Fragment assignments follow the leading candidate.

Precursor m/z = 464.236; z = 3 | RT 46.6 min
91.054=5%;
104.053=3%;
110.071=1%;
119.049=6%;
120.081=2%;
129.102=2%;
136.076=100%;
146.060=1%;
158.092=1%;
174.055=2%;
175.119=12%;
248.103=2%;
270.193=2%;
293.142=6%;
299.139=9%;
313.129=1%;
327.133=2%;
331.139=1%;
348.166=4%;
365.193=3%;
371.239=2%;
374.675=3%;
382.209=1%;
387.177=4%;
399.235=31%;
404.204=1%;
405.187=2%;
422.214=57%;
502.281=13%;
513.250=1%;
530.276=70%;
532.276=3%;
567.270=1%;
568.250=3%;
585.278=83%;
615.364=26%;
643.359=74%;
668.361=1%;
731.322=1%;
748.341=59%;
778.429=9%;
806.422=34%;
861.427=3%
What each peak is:
104.053 → immonium M
136.076 → immonium Y
158.092 → y1-17
175.119 → y1
248.103 → internal GW[Trp->Kynurenin]
270.193 → b2
293.142 → y4^2
299.139 → internal YY-28
327.133 → internal YY
348.166 → y2-17
365.193 → y2
371.239 → a3
374.675 → y5^2
382.209 → b3-17
399.235 → b3
404.204 → y3-18
405.187 → y3-17
422.214 → y3
502.281 → a4
513.250 → b4-17
530.276 → b4
567.270 → y4-18
568.250 → y4-17
585.278 → y4
615.364 → a5
643.359 → b5
731.322 → y5-17
748.341 → y5
778.429 → a6
806.422 → b6
861.427 → y6
Ranked matches:
* RLEMIYYGW[Trp->Kynurenin]R, 90%
Molecular formula: C64H95N17O16S
Monoisotopic mass: 1389.6863 Da
Share of listed intensity explained: 95%
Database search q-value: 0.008
Taxon: Caenorhabditis elegans
Order not fixed by the main ion series: R1-L2

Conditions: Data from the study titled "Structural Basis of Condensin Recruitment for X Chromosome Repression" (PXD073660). The sample is from Caenorhabditis elegans. The sample: treatment: BS3 cross-linking; dose: 0.5 mM BS3; extract: in-gel trypsin digest of cross-linked bands. The peptides come from proteins digested with trypsin. Mass spectrometer: Orbitrap Ascend.